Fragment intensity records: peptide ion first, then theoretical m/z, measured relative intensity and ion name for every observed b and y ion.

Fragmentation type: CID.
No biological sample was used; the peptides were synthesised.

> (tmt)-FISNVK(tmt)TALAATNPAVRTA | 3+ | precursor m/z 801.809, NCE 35
377.24	19	b1
490.32	14	b2
517.31	3	y5
574.37	41	b6(2+)
577.35	7	b3
578.33	3	y12(2+)
614.36	29	y6
624.89	44	b7(2+)
628.85	5	y13(2+)
660.41	100	b8(2+)
691.40	19	b4
716.95	97	b9(2+)
728.40	22	y7
752.47	100	b10(2+)
787.99	40	b11(2+)
790.47	15	b5
807.48	10	y14(2+)
829.45	36	y8
838.51	27	b12(2+)
857.01	14	y15(2+)
895.53	85	b13(2+)
900.49	37	y9
914.04	16	y16(2+)
944.06	10	b14(2+)
957.55	48	y17(2+)
971.53	52	y10
979.58	5	b15(2+)
1014.09	49	y18(2+)
1029.11	3	b16(2+)
1084.61	30	y11
1107.16	3	b17(2+)
1147.72	3	b6
1155.65	15	y12
1157.69	3	b18(2+)
1256.70	18	y13
1319.81	1	b8
1613.95	1	y14

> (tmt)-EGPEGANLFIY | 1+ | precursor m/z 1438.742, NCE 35
642.33	11	b4
699.35	5	b5
770.39	10	b6
884.43	24	b7
997.52	34	b8
1023.51	2	y9
1080.54	5	y10
1144.58	74	b9
1257.67	100	b10

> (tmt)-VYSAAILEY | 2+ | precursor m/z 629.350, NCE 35
182.08	3	y1
311.12	19	y2
329.24	6	b1
424.21	31	y3
492.30	3	b2
537.29	19	y4
579.33	6	b3
608.33	19	y5
650.37	3	b4
721.41	19	b5
834.49	100	b6
929.46	3	y8
947.58	56	b7
1076.62	9	b8

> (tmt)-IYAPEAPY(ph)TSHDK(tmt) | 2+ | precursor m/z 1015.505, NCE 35
343.25	32	b1
376.28	48	y1
491.30	5	y2
506.32	59	b2
577.35	100	b3
578.77	22	y7(2+)
614.28	2	y8(2+)
628.36	7	y3
674.41	3	b4
678.81	4	y9(2+)
715.39	14	y4
727.33	9	y10(2+)
762.85	6	y11(2+)
803.45	76	b5
816.44	10	y5
827.87	6	b12(2+)
844.38	10	y12(2+)
874.49	67	b6
971.54	28	b7
1059.47	13	y6
1156.52	68	y7
1214.57	2	b8
1227.56	54	y8
1356.60	30	y9
1402.65	2	b10
1453.66	89	y10
1524.69	18	y11
1539.71	5	b11
1654.74	36	b12
1687.76	17	y12

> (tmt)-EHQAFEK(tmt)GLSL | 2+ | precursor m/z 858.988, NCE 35
359.21	19	b1
496.27	17	b2
611.36	1	y9(2+)
624.33	26	b3
664.87	48	b7(2+)
679.89	11	y10(2+)
693.38	33	b8(2+)
695.37	19	b4
746.50	33	y5
749.92	100	b9(2+)
793.44	25	b10(2+)
842.44	12	b5
875.54	14	y6
971.48	27	b6
1022.61	24	y7
1093.65	33	y8
1221.70	17	y9
1358.76	22	y10

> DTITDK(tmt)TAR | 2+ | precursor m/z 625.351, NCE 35
330.17	3	b3
347.20	2	y3
352.73	54	y4(2+)
410.25	2	y5(2+)
431.21	1	b4
452.25	2	b6(2+)
460.77	2	y6(2+)
502.78	2	b7(2+)
517.31	3	y7(2+)
538.30	2	b8(2+)
546.24	6	b5
567.84	100	y8(2+)
704.46	1	y4
819.49	1	y5
903.50	4	b6
920.54	3	y6
1004.55	2	b7
1033.62	1	y7
1075.58	6	b8

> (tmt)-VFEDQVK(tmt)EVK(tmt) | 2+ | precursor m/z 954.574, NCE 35
329.24	14	b1
376.28	25	y1
475.34	23	y2
476.31	13	b2
530.86	3	y5(2+)
594.89	52	y6(2+)
604.39	16	y3
605.35	21	b3
652.40	16	y7(2+)
652.88	14	b7(2+)
717.41	33	b8(2+)
720.38	100	b4
766.94	16	b9(2+)
790.46	35	y9(2+)
848.44	31	b5
961.64	17	y4
1060.71	14	y5
1188.77	58	y6
1303.80	24	y7
1304.76	25	b7
1432.84	11	y8
1433.80	31	b8
1532.87	24	b9
1579.91	25	y9

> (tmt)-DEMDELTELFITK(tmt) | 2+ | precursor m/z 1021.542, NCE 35
345.20	11	b1
376.28	33	y1
474.24	18	b2
477.32	38	y2
490.30	3	y6(2+)
540.83	1	y7(2+)
590.41	33	y3
605.28	11	b3
719.41	11	y10(2+)
720.31	100	b4
737.48	40	y4
849.35	48	b5
850.56	39	y5
962.43	36	b6
979.60	36	y6
1063.48	9	b7
1080.65	46	y7
1192.52	39	b8
1193.73	35	y8
1305.61	53	b9
1322.78	73	y9
1437.80	14	y10
1452.68	35	b10
1565.76	27	b11
1568.84	16	y11
1666.81	9	b12
1697.89	10	y12